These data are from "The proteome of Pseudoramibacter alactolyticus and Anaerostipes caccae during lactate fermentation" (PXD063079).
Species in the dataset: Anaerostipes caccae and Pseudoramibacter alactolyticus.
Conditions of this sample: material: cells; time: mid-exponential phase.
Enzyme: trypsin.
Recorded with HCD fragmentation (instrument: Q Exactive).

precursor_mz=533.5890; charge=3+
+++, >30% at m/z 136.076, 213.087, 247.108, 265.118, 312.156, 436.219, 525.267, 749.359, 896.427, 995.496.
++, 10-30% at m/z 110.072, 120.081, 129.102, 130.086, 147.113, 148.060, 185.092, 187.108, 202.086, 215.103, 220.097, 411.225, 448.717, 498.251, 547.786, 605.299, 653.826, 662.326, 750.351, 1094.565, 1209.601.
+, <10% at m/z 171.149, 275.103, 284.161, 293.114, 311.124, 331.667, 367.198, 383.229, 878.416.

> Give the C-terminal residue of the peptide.
Lysine, written K.

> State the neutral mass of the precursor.
By the relation M = (m/z − 1.00728) × 3, M is 1597.745 Da.

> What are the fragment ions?
immonium H: 110.07
immonium F: 120.08
y1-H2O: 129.10
y1-NH3: 130.09
immonium Y: 136.08
y1: 147.11
int(PD-CO): 185.09
int(DV-CO): 187.11
int(PD): 213.09
int(DV): 215.10
a2: 265.12
b2-H2O: 275.10
b2: 293.11
int(PDV): 312.16
y6++: 331.67
y3: 367.20
int(PDVV): 411.23
y12+++: 436.22
y8++: 448.72
y9++: 498.25
y5: 525.27
y10++: 547.79
y11++: 605.30
y12++: 653.83
y6: 662.33
y7: 749.36
y8-H2O: 878.42
y8: 896.43
y9: 995.50
y10: 1094.57
y11: 1209.60

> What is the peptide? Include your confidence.
EYPDVVFSHGTGYK, confident